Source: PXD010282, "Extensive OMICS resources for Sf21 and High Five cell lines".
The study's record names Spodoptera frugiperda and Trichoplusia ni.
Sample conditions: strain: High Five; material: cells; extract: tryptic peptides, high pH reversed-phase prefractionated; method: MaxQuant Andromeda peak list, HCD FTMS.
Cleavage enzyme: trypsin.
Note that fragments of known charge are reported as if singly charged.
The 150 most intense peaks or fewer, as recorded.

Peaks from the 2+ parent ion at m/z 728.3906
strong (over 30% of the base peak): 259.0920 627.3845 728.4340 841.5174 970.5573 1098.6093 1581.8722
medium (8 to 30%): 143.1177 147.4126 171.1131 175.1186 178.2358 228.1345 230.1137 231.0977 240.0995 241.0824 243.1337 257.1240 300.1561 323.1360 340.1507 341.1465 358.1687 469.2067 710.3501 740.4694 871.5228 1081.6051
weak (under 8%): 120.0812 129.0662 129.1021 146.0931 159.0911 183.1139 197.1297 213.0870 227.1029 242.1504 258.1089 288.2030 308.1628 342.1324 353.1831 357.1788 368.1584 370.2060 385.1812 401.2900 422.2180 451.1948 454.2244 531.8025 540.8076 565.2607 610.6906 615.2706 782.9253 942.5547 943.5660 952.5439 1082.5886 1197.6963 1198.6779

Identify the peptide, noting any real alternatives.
{"EEVQETLPEILR": 0.99}

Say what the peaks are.
y5 (627.38), y8 (970.56), y7 (841.52), y9 (1098.61), b2 (259.09), y6 (740.47), int(QE-H2O) (240.10), y9-NH3 (1081.61), a2 (231.10), int(VQ) (228.13), b3-H2O (340.15), b3 (358.17), y1 (175.12), int(EI) (243.13), int(QE-CO) (230.11), b2-H2O (241.08), int(QE) (258.11), y10 (1197.70), y9-H2O++ (540.81), y3 (401.29), b5 (615.27), y8-H2O (952.54), int(EVQ) (357.18), y2 (288.20), int(PE) (227.10)

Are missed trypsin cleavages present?
Zero missed sites.

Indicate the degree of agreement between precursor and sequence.
The mass error is +3.4 ppm, as the calculated m/z is 728.3881.

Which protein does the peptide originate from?
Uncharacterized protein LOC113502899 isoform X1 (LOC113502899, A0A7E5WI57, Trichoplusia ni), residues 123 to 134.